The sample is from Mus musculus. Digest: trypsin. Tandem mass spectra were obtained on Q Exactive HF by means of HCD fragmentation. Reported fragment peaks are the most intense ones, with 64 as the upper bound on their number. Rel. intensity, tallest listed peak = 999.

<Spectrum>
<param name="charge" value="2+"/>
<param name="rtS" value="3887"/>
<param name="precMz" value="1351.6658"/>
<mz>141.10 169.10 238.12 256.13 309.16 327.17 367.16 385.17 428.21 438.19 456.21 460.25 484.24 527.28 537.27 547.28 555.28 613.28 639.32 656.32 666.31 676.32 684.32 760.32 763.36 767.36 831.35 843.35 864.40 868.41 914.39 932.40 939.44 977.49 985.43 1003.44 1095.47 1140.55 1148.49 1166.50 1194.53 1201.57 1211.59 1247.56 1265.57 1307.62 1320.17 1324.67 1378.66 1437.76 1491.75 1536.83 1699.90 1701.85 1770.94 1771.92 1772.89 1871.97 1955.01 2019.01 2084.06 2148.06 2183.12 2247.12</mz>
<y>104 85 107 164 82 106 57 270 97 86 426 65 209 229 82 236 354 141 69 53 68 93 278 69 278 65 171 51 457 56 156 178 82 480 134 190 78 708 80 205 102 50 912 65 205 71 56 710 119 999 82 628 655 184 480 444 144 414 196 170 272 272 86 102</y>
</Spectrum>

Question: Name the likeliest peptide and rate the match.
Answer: APSAEVEM[+15.9949]TAYVLLAYLTSESSRPT (confidence 99%)

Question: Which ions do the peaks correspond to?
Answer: 141.10: a2, 169.10: b2, 238.12: b3-H2O, 256.13: b3, 309.16: b4-H2O, 327.17: b4, 385.17: int PSAE, 428.21: a5, 438.19: b5-H2O, 456.21: b5, 460.25: y4, 484.24: int PSAEV, 527.28: a6, 537.27: b6-H2O, 547.28: y5, 555.28: b6, 613.28: int PSAEVE, 656.32: a7, 666.31: b7-H2O, 676.32: y6, 684.32: b7, 763.36: y7, 767.36: b8-CH4SO, 831.35: b8, 864.40: y8, 868.41: b9-CH4SO, 914.39: b9-H2O, 932.40: b9, 939.44: b10-CH4SO, 977.49: y9, 985.43: b10-H2O, 1003.44: b10, 1140.55: y10, 1148.49: b11-H2O, 1166.50: b11, 1201.57: b12-CH4SO, 1211.59: y11, 1247.56: b12-H2O, 1265.57: b12, 1324.67: y12, 1378.66: b13, 1437.76: y13, 1491.75: b14, 1536.83: y14, 1699.90: y15, 1770.94: y16, 1871.97: y17, 1955.01: y18-CH4SO, 2019.01: y18, 2084.06: y19-CH4SO, 2148.06: y19, 2183.12: y20-CH4SO, 2247.12: y20

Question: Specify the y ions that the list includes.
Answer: y4, y5, y6, y7, y8, y9, y10, y11, y12, y13, y14, y15, y16, y17, y18, y19 and y20.

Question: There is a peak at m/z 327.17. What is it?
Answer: m/z 327.17 = b4; the first 4 residues (APSA), charge 1+.

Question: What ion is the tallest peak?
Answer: m/z 1437.76 is y13: the last 13 residues (LLAYLTSESSRPT), charge 1+.